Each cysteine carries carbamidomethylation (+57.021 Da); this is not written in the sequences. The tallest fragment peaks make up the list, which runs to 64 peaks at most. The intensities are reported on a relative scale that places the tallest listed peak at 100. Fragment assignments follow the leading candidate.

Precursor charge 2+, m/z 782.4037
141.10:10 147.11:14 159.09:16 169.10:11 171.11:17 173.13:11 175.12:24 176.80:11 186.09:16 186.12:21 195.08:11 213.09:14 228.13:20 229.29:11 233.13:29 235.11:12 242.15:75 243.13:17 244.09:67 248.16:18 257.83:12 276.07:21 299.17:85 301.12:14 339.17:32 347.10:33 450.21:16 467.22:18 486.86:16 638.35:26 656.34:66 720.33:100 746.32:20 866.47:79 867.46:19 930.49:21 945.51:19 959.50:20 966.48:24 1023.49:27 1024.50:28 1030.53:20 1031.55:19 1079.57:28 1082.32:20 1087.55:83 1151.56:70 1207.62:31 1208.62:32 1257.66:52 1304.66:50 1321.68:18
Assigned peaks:
147.11	y1 +K
248.16	y2 +T
638.35	y5 +YNL
866.47	y7 +DI
1079.57	y9 +NV
244.09	b3 +GGE
339.17	b4-H2O
467.22	b6-H2O
242.15	int LGA
Peptide call: GGELGANVDIYNLTK
Match confidence: secure
Lower-ranked matches: none
PTMs: none; Chemical formula: C68H110N18O24; Calculated mass: 1562.7940 Da; Mass error: -0.8 ppm; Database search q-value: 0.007; Source protein: DNA-directed RNA polymerase subunit beta (rpoB, Q6MJ09); Species: Bdellovibrio bacteriovorus; Observed mass: 1562.793 Da; Stretches of unproven order: G1-E3, L4-A6, N7-V8, D9-I10, Y11-L13

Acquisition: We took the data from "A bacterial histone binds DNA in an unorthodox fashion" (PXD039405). Digestion was done with trypsin. Fragmentation = HCD.